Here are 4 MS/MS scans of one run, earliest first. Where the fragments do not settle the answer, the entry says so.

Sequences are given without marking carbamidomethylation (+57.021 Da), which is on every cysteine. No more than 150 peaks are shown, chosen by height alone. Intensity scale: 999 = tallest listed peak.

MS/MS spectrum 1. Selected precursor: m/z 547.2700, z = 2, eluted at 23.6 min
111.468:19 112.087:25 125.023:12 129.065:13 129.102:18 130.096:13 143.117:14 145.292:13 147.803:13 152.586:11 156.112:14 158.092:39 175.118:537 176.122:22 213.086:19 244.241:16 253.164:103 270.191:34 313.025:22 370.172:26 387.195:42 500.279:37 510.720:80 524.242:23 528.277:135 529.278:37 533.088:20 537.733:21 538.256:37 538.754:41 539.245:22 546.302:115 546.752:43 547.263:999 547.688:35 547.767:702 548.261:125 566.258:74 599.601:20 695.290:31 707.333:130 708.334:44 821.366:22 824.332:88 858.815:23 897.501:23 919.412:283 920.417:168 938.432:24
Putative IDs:
1. (carb)-MVLCCVLR | 0.60
2. something unlisted | 0.40
Peak assignments: 112.087 (imm. R-NH3) | 158.092 (y1-NH3) | 175.118 (y1) | 176.122 (y1 isotope) | 270.191 (y2-H2O) | 538.256 (parent-H2O 2+) | 538.754 (parent-NH3 2+) | 707.333 (y5) | 708.334 (y5 isotope) | 919.412 (b7) | 920.417 (b7 isotope)

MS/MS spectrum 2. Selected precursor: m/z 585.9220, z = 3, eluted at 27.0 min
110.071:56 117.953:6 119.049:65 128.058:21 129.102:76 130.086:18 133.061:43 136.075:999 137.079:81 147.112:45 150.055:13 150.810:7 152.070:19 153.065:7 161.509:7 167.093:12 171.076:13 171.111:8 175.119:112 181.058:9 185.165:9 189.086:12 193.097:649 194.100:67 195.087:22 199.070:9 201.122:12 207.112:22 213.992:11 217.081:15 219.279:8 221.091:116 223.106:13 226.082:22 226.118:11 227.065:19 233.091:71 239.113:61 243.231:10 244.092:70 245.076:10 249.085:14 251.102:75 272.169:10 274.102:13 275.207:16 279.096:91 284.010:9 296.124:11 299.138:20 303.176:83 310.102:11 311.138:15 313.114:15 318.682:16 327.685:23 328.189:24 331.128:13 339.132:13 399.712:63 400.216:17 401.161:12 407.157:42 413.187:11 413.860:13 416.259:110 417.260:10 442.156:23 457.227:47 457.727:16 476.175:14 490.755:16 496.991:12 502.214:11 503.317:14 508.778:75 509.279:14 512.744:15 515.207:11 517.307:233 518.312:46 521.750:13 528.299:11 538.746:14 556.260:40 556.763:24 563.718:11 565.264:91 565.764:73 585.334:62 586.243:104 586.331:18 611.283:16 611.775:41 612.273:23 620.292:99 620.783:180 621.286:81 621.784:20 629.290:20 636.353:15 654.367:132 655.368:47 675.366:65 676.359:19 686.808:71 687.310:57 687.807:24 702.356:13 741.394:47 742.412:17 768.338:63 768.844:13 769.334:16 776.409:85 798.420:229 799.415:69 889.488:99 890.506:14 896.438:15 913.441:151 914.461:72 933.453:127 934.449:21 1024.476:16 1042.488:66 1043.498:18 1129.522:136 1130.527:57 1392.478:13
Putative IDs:
1. GYYN(deam)QSEDGSHTIQR | 0.65
2. GYYNQ(deam)SEDGSHTLQR | 0.25
3. GYYNQ(deam)SEDGSHTIQR | 0.05
Peak assignments for the leading candidate: 110.071 (imm. H) | 136.075 (imm. Y) | 137.079 (imm. Y isotope) | 175.119 (y1) | 189.086 (int. SE-CO) | 193.097 (a2) | 194.100 (a2 isotope) | 199.070 (int. SE-H2O) | 217.081 (int. SE) | 221.091 (b2) | 227.065 (int. ED-H2O) | 239.113 (int. HT) | 244.092 (int. N(deam)Q) | 245.076 (int. ED) | 251.102 (int. YN(deam)-CO) | 279.096 (int. YN(deam)) | 303.176 (y2) | 318.682 (y5-H2O 2+) | 327.685 (y5 2+) | 399.712 (y7 2+) | 400.216 (y7 2+ isotope) | 407.157 (int. YN(deam)Q) | 416.259 (y3) | 417.260 (y3 isotope) | 442.156 (int. YYN(deam)) | 457.227 (y8 2+) | 457.727 (y8 2+ isotope) | 512.744 (y9-H2O 2+) | 517.307 (y4) | 518.312 (y4 isotope) | 521.750 (y9 2+) | 556.260 (y10-H2O 2+) | 556.763 (y10-H2O 2+ isotope) | 565.264 (y10 2+) | 565.764 (y10 2+ isotope) | 620.292 (y11-H2O 2+) | 620.783 (y11-NH3 2+) | 621.286 (y11-NH3 2+ isotope) | 621.784 (y11-NH3 2+ 2nd isotope) | 629.290 (y11 2+) | 636.353 (y5-H2O) | 654.367 (y5) | 655.368 (y5 isotope) | 686.808 (y12 2+) | 687.310 (y12 2+ isotope) | 687.807 (y12 2+ 2nd isotope) | 741.394 (y6) | 768.338 (y13 2+) | 768.844 (y13 2+ isotope) | 798.420 (y7) | 913.441 (y8) | 1024.476 (y9-H2O) | 1042.488 (y9) | 1043.498 (y9 isotope) | 1129.522 (y10) | 1130.527 (y10 isotope)

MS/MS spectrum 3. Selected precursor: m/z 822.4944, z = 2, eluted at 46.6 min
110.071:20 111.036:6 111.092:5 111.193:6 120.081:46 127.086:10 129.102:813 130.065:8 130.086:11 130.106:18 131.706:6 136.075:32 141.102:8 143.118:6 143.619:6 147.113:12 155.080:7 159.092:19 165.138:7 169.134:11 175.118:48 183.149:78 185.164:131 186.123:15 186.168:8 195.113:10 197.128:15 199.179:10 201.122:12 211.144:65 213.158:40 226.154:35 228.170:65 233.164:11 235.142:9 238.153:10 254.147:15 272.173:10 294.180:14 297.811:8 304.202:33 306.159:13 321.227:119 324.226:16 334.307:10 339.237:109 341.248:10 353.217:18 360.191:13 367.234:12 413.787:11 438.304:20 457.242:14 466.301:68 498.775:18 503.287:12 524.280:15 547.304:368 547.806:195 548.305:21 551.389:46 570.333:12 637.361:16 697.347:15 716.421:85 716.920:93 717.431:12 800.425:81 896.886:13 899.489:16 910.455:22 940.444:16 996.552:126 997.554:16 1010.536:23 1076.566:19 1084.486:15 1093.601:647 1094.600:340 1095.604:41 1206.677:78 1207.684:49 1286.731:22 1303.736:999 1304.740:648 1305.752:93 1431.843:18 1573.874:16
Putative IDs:
1. IVKPLPPVYLTFTR | 0.99
Theoretical neutral mass: 1642.9810 Da
Precursor error: -4.1 ppm
Stretches of unproven order: I1-V2, T11-T13
Peak assignments: 120.081 (imm. F) | 136.075 (imm. Y) | 169.134 (int. PV-CO) | 175.118 (y1) | 183.149 (int. PL-CO) | 185.164 (a2) | 186.168 (a2 isotope) | 195.113 (int. PP) | 197.128 (int. PV) | 211.144 (int. PL) | 213.158 (b2) | 226.154 (int. KP) | 228.170 (int. VK) | 294.180 (int. PPV) | 324.226 (b3-NH3) | 339.237 (int. KPL) | 341.248 (b3) | 360.191 (int. PVY) | 438.304 (b4) | 457.242 (int. PPVY) | 498.775 (y8 2+) | 524.280 (y4) | 547.304 (y9 2+) | 547.806 (y9 2+ isotope) | 548.305 (y9 2+ 2nd isotope) | 551.389 (b5) | 637.361 (y5) | 716.421 (y12 2+) | 716.920 (y12 2+ isotope) | 800.425 (y6) | 899.489 (y7) | 996.552 (y8) | 997.554 (y8 isotope) | 1076.566 (y9-NH3) | 1093.601 (y9) | 1094.600 (y9 isotope) | 1095.604 (y9 2nd isotope) | 1206.677 (y10) | 1207.684 (y10 isotope) | 1303.736 (y11) | 1304.740 (y11 isotope) | 1305.752 (y11 2nd isotope) | 1431.843 (y12)

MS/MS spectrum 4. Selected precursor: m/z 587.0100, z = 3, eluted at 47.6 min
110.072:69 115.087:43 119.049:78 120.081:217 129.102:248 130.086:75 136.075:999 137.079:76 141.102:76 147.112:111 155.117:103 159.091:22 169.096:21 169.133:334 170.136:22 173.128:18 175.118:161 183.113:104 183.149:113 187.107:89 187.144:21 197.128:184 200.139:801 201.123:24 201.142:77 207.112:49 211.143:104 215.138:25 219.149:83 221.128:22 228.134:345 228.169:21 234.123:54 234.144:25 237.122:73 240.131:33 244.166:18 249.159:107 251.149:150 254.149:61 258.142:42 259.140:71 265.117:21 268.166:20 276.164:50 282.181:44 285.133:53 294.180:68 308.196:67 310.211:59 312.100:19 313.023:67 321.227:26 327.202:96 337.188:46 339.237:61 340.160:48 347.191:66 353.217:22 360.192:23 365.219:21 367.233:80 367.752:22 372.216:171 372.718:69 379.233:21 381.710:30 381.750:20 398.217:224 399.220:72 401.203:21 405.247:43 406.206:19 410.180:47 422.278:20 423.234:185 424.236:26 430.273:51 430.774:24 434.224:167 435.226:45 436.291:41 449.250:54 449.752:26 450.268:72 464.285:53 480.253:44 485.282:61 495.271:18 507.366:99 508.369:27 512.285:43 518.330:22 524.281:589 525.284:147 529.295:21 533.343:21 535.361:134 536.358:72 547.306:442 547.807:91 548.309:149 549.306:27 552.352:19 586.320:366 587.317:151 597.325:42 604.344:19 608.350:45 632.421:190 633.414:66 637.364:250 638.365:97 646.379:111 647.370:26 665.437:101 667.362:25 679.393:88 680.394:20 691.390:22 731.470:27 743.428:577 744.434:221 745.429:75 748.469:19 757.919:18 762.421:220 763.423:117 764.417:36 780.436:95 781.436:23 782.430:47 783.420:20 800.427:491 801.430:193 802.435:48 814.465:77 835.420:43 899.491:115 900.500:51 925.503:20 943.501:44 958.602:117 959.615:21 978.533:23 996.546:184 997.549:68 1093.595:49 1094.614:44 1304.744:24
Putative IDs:
1. NIVKPLPPVYLTFTR selected as M+1 | 0.90
Theoretical neutral mass: 1757.0240 Da
Stretches of unproven order: N1-I2, K4-P5
Peak assignments: 120.081 (imm. F) | 136.075 (imm. Y) | 137.079 (imm. Y isotope) | 169.133 (int. PV-CO) | 170.136 (int. PV-CO isotope) | 175.118 (y1) | 183.149 (int. PL-CO) | 187.144 (int. LT-CO) | 197.128 (int. PV) | 200.139 (a2) | 201.142 (a2 isotope) | 211.143 (int. PL) | 215.138 (int. LT) | 219.149 (b4-H2O 2+) | 228.134 (b2) | 228.169 (int. VK) | 259.140 (y2-NH3) | 268.166 (b5-NH3 2+) | 276.164 (y2) | 294.180 (int. PPV) | 308.196 (int. PLP) | 327.202 (b3) | 339.237 (int. KPL) | 360.192 (int. PVY) | 381.750 (b7 2+) | 405.247 (int. PLPP) | 406.206 (y3-NH3) | 423.234 (y3) | 424.236 (y3 isotope) | 430.273 (b8 2+) | 430.774 (b8 2+ isotope) | 436.291 (int. KPLP) | 524.281 (y4) | 525.284 (y4 isotope) | 547.306 (y9 2+) | 547.807 (y9 2+ isotope) | 552.352 (b5) | 637.364 (y5) | 638.365 (y5 isotope) | 665.437 (b6) | 800.427 (y6) | 801.430 (y6 isotope) | 802.435 (y6 2nd isotope) | 899.491 (y7) | 900.500 (y7 isotope) | 958.602 (b9) | 978.533 (y8-H2O) | 996.546 (y8) | 997.549 (y8 isotope) | 1093.595 (y9)

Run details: The sample under study is from Homo sapiens. Fragmentation = HCD.